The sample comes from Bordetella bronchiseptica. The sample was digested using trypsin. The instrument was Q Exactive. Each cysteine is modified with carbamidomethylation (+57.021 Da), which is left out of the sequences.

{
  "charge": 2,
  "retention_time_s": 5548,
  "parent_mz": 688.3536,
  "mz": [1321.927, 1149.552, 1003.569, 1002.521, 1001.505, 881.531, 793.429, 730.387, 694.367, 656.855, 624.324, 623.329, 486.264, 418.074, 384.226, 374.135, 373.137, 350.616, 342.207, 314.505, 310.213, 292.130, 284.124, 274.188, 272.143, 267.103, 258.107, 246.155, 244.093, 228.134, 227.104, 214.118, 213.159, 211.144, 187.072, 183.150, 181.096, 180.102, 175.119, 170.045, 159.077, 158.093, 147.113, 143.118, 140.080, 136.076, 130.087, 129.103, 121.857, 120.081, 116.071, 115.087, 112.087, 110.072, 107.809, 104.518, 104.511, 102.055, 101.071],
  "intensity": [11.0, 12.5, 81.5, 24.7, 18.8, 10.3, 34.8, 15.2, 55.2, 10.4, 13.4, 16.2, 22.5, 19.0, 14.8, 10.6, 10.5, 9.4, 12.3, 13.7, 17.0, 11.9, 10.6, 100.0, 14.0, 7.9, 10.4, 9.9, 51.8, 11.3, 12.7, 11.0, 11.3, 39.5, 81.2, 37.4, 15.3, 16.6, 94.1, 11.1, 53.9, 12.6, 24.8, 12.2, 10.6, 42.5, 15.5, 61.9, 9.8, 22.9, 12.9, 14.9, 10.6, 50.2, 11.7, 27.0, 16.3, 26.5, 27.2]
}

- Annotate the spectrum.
  175.119 [y1 +R], 274.188 [y2 +V], 486.264 [y4 +PD], 623.329 [y5 +H], 694.367 [y6 +A], 793.429 [y7 +V], 1003.569 [y9 +PL], 187.072 [b2 +DA], 244.093 [b3 +G], 373.137 [b4 +E], 158.093 [y1-NH3], 159.077 [a2], 183.150 [PL-CO internal], 211.144 [PL internal], 213.159 [LV internal], 227.104 [EP internal], 258.107 [AGE internal], 284.124 [GEP internal], 310.213 [PLV internal], 102.055 [Imm-E], 110.072 [Imm-H], 112.087 [Imm-R-NH3]

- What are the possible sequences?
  {"DAGEPLVAHPDVR": "secure"}

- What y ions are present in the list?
  y1, y2, y4, y5, y6, y7 and y9.